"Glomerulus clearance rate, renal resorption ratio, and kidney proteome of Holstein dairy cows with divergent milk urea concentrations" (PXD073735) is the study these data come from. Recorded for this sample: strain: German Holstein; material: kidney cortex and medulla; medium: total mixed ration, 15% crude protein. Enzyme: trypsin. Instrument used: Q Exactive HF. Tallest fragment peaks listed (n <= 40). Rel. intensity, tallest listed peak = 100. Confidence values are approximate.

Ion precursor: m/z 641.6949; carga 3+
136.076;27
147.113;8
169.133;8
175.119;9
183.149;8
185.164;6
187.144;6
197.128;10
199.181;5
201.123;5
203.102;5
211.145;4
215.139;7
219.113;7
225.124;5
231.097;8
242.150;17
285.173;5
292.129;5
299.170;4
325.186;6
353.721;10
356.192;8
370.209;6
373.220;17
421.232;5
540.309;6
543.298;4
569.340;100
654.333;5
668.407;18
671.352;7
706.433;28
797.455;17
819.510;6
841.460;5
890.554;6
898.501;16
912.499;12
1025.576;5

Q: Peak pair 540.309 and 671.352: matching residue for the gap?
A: That is a gap of 131.043, so it matches methionine (M) (residue mass 131.040).

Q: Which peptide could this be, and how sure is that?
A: LQQAVMLGALTEVPVPTR (0.99)

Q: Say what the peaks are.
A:
169.133,internal VP-28
175.119,y1
187.144,internal LT-28
197.128,internal VP
203.102,internal TE-28
215.139,internal LT
225.124,b2-17
231.097,internal TE
242.150,b2
285.173,y5^2
299.170,internal QAV
356.192,y3-17
370.209,b3
373.220,y3
540.309,b5
569.340,y5
654.333,b6-17
668.407,y6
671.352,b6
797.455,y7
841.460,b8
898.501,y8
912.499,b9
1025.576,b10

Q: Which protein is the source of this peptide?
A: Electrogenic sodium bicarbonate cotransporter 1 (SLC4A4, Q9GL77), residues 305 to 322.